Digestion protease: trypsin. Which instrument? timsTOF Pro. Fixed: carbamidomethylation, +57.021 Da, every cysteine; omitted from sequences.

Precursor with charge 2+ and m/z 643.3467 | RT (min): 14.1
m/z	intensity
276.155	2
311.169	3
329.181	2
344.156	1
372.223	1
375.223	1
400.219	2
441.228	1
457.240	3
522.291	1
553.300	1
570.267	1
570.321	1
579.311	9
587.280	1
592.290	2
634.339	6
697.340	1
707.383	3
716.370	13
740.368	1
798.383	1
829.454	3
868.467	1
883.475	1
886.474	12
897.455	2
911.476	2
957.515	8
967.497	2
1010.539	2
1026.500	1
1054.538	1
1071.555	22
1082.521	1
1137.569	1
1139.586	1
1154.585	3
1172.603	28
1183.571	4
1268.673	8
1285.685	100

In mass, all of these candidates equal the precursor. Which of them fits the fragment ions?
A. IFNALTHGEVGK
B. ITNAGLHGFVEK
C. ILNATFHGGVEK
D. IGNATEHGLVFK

Chosen: B (ITNAGLHGFVEK). For the b and y ions, the match counts are 2 for A, 18 for B, 6 for C and 4 for D.

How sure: 99%
Matched peaks:
276.155 y2
311.169 b3-H2O
329.181 b3
344.156 internal TNAG
372.223 a4
375.223 y3
400.219 b4
457.240 b5
522.291 y4
553.300 b6-NH3
570.321 b6
579.311 y5
634.339 precursor-H2O++
707.383 b7
716.370 y6
829.454 y7
868.467 y8-H2O
883.475 a9
886.474 y8
911.476 b9
957.515 y9
1010.539 b10
1054.538 y10-NH3
1071.555 y10
1139.586 b11
1154.585 y11-H2O
1172.603 y11
1285.685 precursor